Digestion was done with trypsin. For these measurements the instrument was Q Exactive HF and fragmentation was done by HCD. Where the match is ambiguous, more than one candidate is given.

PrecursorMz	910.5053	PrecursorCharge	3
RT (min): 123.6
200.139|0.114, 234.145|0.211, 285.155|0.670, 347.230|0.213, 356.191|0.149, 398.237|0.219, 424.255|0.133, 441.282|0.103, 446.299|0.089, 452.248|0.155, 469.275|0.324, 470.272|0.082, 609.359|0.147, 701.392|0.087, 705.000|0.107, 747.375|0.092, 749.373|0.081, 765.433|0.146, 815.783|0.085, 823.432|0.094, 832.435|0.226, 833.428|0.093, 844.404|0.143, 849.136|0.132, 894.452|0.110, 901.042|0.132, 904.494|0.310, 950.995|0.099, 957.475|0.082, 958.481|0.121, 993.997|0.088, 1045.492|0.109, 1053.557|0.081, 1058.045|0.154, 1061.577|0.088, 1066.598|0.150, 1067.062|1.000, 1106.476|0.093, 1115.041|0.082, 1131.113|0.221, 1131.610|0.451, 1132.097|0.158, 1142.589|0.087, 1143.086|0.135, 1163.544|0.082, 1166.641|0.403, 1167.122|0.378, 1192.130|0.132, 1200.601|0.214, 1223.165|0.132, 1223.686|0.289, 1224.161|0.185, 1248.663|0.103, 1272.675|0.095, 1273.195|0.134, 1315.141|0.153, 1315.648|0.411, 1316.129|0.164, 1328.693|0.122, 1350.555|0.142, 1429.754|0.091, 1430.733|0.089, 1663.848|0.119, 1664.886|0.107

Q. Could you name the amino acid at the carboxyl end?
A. That is lysine (K).

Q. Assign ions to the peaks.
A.
234.145 y2 +SK
347.230 y3 +L
446.299 y4 +V
609.359 y5 +Y
1053.557 y9
1200.601 y10 +F
1328.693 y11 +K
1429.754 y12 +T
1663.848 y14 +PH
832.435 y14^2
1067.062 y19^2
1131.113 y20^2 +K
1166.641 y21^2 +A
1223.165 y22^2 +L
815.783 y22^3
285.155 b3 +GQV
398.237 b4 +L
469.275 b5 +A
701.392 b14^2
765.433 b15^2 +K
1142.589 b21^2
1192.130 b22^2 +V
1248.663 b23^2 +L
823.432 y14-18^2
1058.045 y19-18^2
452.248 b5-17
441.282 a5
904.494 precursor-18^3
200.139 int. AK
1131.610 y20^2 M+1
1143.086 b21^2 M+1

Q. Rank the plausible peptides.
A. {"GQVLAKPGTITPHTKFESEVYVLSK": "99%"}